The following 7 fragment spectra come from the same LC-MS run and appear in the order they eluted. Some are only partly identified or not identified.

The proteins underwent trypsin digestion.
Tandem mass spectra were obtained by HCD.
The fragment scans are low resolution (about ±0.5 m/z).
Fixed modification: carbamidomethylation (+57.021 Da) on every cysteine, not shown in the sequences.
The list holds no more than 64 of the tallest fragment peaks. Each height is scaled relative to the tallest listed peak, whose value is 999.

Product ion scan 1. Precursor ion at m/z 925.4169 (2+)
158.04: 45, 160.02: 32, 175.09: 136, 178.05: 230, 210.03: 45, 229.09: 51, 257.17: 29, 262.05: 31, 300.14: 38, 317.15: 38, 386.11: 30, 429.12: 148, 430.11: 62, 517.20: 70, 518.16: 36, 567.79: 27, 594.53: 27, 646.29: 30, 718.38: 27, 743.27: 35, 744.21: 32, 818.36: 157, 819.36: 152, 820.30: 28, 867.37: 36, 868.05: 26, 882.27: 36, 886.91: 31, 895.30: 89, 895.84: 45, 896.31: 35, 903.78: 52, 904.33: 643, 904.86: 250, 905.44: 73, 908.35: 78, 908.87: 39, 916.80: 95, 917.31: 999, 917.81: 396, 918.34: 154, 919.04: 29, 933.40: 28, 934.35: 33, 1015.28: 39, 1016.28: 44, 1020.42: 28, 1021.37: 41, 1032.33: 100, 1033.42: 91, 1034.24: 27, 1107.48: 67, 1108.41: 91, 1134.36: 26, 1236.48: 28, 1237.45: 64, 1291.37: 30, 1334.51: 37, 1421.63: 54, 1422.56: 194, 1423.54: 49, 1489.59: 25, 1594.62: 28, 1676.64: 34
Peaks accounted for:
mz,ion
158.04,y1-NH3
175.09,y1
257.17,b2
300.14,y3-NH3
317.15,y3
429.12,b4
517.20,y5
646.29,y6
743.27,b7
818.36,y8
917.31,b9
933.40,y9
1015.28,b10-NH3
1020.42,y10
1032.33,b10
1107.48,y11
1236.48,y12
1421.63,y14
Rank 1: (+43.01)-GRGDGQESSDTAETVAAR [0.85] / other [0.15]
Modified residues: carbamylation on the N-terminus; Share of listed intensity explained: 36%

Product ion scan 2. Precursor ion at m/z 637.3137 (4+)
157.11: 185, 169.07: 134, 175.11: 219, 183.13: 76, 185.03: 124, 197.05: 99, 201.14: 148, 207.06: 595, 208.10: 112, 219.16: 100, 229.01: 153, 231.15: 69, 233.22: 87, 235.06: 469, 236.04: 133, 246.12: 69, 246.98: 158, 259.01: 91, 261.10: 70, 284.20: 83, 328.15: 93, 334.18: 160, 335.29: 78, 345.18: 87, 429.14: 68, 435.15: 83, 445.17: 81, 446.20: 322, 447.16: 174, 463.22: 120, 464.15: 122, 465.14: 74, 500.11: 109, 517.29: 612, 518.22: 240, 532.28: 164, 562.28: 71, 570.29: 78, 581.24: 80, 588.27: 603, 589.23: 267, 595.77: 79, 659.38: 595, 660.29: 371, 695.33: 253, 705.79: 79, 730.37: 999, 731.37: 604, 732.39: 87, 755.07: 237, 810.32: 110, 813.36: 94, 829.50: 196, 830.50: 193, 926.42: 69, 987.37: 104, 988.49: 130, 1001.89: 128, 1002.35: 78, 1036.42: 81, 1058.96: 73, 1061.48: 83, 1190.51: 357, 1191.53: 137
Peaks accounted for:
mz,ion
157.11,a2 or y1-H2O
175.11,y1
185.03,b2
284.20,b3
435.15,y3
532.28,y4
595.77,y10++
695.33,y5
810.32,y6
926.42,b17++
1001.89,y17++
1036.42,y8
1058.96,y18++
1190.51,y10
1191.53,y10 iso1
Rank 1: SPVFLYED(-18.01)HTGKPGPEDYPLFR [0.45] / SPVFLYEDHT(-18.01)GKPGPEDYPLFR [0.30] / SPVFLYE(-18.01)DHTGKPGPEDYPLFR [0.10] / other [0.15]

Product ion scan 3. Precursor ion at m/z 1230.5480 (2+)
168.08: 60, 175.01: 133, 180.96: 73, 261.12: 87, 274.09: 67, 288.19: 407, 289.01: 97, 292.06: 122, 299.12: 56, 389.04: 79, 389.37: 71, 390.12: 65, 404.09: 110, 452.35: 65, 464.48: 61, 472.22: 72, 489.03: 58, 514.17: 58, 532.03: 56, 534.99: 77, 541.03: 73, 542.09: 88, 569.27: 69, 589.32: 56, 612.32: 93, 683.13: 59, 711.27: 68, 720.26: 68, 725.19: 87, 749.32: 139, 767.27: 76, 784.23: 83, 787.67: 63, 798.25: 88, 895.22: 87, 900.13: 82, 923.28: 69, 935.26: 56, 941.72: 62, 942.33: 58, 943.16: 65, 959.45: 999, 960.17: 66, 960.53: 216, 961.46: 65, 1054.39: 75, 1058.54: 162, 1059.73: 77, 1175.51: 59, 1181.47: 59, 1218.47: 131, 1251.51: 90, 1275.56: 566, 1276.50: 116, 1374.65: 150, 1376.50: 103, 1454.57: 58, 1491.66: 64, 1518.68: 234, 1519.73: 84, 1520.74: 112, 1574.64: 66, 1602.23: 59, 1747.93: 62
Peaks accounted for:
mz,ion
175.01,y1
274.09,b2-H2O
288.19,y2
292.06,b2
589.32,y5
749.32,y6
798.25,a6
923.28,b7-H2O
942.33,y8-NH3
959.45,y8
1058.54,y9
1059.73,y9 iso1
1218.47,y10
1275.56,y11
1276.50,y11 iso1
1374.65,y12
1518.68,y14
1519.73,y14 iso1
Rank 1: YQCTCLDGSVGCVPLCSVDIR isolated at M+1 [0.99]
Modified residues: only the fixed ones; Share of listed intensity explained: 51%

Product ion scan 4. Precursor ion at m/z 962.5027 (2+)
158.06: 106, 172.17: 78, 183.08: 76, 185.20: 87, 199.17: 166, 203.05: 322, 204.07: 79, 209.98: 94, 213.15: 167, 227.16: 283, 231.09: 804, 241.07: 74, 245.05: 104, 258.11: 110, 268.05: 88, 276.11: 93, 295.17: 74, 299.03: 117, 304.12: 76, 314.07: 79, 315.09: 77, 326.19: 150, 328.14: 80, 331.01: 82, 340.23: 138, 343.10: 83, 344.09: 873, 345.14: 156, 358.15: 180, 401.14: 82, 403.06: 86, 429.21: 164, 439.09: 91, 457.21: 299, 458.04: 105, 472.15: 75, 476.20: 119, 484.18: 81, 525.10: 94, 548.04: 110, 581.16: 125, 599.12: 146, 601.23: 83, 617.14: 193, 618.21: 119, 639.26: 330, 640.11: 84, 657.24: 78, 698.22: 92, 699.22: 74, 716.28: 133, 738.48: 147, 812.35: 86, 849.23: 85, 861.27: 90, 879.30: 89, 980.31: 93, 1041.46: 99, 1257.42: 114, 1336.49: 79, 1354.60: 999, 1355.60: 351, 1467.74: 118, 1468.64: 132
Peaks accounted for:
mz,ion
203.05,a2
213.15,b2-H2O
231.09,b2
258.11,y2-H2O
276.11,y2
326.19,b3-H2O
344.09,b3
358.15,y3-NH3
429.21,a4
457.21,b4
458.04,b4 iso1
476.20,y4
639.26,y5
640.11,y5 iso1
738.48,y6
1041.46,y9
1257.42,y11
1336.49,y12-H2O
1354.60,y12
1355.60,y12 iso1
1467.74,y13
1468.64,y13 iso1
Rank 1: MVILLPSESTDVYTVEK [0.99]
Modified residues: none; Share of listed intensity explained: 58%; Peptide ends: one end was not made by the enzyme

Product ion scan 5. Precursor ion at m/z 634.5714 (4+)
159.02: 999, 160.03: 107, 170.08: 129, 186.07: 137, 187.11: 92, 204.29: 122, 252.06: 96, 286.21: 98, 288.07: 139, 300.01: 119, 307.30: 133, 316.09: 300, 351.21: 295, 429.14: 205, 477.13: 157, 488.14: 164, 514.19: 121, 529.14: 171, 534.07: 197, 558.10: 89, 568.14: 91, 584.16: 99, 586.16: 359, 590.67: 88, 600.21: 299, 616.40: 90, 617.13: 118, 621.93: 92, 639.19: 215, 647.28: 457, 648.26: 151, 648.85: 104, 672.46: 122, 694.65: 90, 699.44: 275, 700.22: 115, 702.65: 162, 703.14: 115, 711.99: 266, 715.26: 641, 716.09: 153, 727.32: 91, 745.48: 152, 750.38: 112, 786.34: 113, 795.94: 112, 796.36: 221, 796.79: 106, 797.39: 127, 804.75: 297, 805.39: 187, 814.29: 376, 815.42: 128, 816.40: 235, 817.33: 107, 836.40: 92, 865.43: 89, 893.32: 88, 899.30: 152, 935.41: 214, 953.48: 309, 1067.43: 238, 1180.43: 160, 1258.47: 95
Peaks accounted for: -
Rank 1: none found

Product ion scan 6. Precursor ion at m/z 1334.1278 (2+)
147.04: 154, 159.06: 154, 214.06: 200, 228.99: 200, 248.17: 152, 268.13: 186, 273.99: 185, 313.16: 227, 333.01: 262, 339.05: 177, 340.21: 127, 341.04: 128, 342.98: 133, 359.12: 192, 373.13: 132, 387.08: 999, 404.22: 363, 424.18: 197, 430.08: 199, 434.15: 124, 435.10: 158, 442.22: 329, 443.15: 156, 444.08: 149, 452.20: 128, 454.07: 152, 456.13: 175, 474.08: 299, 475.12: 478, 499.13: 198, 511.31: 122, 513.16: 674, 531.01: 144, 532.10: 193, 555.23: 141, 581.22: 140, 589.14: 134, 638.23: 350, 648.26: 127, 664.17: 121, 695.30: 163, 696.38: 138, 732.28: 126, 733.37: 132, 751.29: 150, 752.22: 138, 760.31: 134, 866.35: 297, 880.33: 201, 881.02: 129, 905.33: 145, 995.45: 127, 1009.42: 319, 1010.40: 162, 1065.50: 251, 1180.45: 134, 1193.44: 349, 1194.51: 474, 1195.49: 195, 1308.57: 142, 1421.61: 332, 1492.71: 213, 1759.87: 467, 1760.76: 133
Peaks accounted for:
mz,ion
147.04,y1
159.06,b1
273.99,b2
333.01,y3
359.12,a3
387.08,b3
404.22,y4
456.13,b4-H2O
474.08,b4
475.12,y5
513.16,b5-H2O
531.01,b5
638.23,y6
733.37,y7-H2O
751.29,y7
866.35,y8
880.33,a8 or y17++
1065.50,y10
1180.45,y11
1308.57,y12
1421.61,y13
1492.71,y14
1759.87,y17
1760.76,y17 iso1
Rank 1: (+43.01)-DDLSGYVDPGLALQDAQDLYAAGEK [0.90]
Modified residues: carbamylation on the N-terminus; Share of listed intensity explained: 49%

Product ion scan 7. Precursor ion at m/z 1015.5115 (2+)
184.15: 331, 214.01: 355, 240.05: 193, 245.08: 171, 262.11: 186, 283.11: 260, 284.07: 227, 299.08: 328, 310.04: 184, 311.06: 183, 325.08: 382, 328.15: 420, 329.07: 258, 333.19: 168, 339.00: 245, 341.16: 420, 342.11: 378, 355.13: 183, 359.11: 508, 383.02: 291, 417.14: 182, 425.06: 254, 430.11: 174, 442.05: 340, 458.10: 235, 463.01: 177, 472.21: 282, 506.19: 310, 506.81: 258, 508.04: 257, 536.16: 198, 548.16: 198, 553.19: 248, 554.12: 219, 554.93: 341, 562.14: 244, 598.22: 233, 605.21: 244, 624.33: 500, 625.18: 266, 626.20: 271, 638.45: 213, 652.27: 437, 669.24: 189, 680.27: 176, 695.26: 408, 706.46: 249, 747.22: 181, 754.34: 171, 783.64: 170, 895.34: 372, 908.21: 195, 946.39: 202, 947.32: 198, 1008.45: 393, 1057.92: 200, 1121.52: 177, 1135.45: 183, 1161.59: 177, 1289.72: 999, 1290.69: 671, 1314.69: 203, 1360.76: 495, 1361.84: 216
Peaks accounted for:
mz,ion
184.15,a2
245.08,y2-NH3
262.11,y2
341.16,b3-H2O
359.11,b3
425.06,y3
506.19,b4
536.16,y4-NH3
553.19,y4
624.33,y5
625.18,y5 iso1
652.27,b5-NH3
669.24,b5
695.26,y6
895.34,y8
1008.45,y9
1121.52,y10
1289.72,y12
1290.69,y12 iso1
1360.76,y13
1361.84,y13 iso1
Rank 1: NPFM(+15.99)YAPAILSLAAQYDK isolated at M+1 [0.99]
Modified residues: oxidation on M4; Share of listed intensity explained: 43%